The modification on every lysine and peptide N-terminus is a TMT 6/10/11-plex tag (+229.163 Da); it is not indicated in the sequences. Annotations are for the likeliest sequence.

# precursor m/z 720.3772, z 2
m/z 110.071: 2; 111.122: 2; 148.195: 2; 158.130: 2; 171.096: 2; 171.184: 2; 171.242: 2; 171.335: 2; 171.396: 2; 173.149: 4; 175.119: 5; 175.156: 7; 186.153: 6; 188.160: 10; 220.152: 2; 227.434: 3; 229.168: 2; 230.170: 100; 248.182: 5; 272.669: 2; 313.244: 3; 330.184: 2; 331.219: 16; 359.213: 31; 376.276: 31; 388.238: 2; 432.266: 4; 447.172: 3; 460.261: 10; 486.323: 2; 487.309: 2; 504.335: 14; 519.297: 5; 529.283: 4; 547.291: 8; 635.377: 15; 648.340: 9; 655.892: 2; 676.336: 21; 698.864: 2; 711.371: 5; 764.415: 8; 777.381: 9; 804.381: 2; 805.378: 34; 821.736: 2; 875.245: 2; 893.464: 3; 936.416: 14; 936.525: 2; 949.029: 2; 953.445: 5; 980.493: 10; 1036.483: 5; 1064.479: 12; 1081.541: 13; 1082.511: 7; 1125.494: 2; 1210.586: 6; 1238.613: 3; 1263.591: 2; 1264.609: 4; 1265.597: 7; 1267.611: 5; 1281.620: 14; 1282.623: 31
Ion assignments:
- y1 +K, 376.276
- y2 +Q, 504.335
- y3 +M, 635.377
- y4 +E, 764.415
- y5 +E, 893.464
- y6 +S, 980.493
- y7 +T, 1081.541
- b1 +E, 359.213
- b2 +T, 460.261
- b3 +S, 547.291
- b4 +E, 676.336
- b5 +E, 805.378
- b6 +M, 936.416
- b7 +Q, 1064.479
- y2-H2O, 486.323
- y2-NH3, 487.309
- b3-H2O, 529.283
- a1, 331.219
- a2, 432.266
- a3, 519.297
- a4, 648.340
- a5, 777.381
- a7, 1036.483
- prec-H2O(2+), 711.371
- internal TSEE, 447.172
- intact tag, 230.170
Possible sequences:
#1 ETSEEMQK, probability 0.99
Error: +1.3 ppm
Bond coverage: 7 of 7
Source protein: Serine/threonine-protein kinase Nek1 (NEK1, Q96PY6)
Taxon: Homo sapiens
Precursor neutral mass: 1438.740 Da
Residues the ladder does not order: none

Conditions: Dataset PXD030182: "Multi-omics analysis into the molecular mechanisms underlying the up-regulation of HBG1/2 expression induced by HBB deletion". This one is from Homo sapiens. The study asks how homozygous knockout of HBB in the human erythroid progenitor cell line HUDEP2 leads to up-regulation of HBG1/2 (fetal globin). Wild-type and HBB-knockout cells (three biological replicates each) were compared by ATAC-seq, RNA-seq, TMT-labelled proteomics and TiO2-enriched phosphoproteomics. Sample details: strain: HUDEP2; material: cells; mixed conditions: wild type and HBB knockout. The protease here was trypsin. The peptide ions were fragmented by HCD; the mass spectrometer was LTQ Orbitrap.